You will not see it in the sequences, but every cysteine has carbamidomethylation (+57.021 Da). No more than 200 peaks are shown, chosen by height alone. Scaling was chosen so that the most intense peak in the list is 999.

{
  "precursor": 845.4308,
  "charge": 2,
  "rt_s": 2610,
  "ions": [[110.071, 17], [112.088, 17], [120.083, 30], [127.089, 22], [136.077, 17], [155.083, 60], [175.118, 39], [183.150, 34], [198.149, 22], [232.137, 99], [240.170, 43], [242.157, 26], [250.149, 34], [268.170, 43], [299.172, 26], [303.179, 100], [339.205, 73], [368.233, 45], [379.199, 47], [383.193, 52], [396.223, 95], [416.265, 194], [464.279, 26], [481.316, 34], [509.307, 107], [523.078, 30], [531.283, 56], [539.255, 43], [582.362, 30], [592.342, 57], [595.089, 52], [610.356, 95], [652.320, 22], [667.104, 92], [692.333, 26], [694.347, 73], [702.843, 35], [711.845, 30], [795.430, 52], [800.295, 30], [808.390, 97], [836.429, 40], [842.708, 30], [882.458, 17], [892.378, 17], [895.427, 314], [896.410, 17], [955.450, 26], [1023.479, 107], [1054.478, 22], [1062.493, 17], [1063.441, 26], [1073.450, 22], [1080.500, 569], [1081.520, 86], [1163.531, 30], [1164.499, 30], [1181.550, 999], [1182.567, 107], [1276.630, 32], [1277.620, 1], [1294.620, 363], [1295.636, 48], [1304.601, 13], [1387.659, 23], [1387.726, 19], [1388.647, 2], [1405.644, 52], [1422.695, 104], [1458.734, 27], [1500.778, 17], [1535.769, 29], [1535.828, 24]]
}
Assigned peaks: 112.09: Imm-R-NH3 | 127.09: a2 | 136.08: Imm-Y | 155.08: b2 | 175.12: y1 | 232.14: y2 | 240.17: a3 | 268.17: b3 | 303.18: y3 | 379.20: b4-NH3 | 396.22: b4 | 416.27: y4 | 509.31: b5 | 531.28: y5 | 582.36: a6 | 592.34: b6-H2O | 610.36: b6 | 694.35: y6 | 702.84: y13-H2O++ | 711.85: y13++ | 795.43: b8 | 808.39: y7 | 836.43: p-H2O++ | 882.46: b9 | 895.43: y8 | 1023.48: y9 | 1062.49: y10-H2O | 1080.50: y10 | 1163.53: y11-H2O | 1164.50: y11-NH3 | 1181.55: y11 | 1276.63: y12-H2O | 1294.62: y12 | 1387.66: b13 | 1405.64: y13-NH3 | 1422.70: y13 | 1458.73: b14 | 1535.77: y14
Top hit: GPIQLTGQSNYDLAGR, 99%
Modified residues: none
Monoisotopic mass: 1688.8482 Da
Mass error: -0.7 ppm
Order taken from the database: G1-P2

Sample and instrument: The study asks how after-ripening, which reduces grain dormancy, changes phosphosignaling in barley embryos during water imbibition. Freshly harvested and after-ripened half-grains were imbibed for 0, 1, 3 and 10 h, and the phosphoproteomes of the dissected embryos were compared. Sample details: organism: Hordeum vulgare; strain: Golden Promise; material: embryo; extract: phosphopeptide enrichment (HAMMOC, titania). Proteolysis was carried out with trypsin. The mass spectrometer was TripleTOF 5600.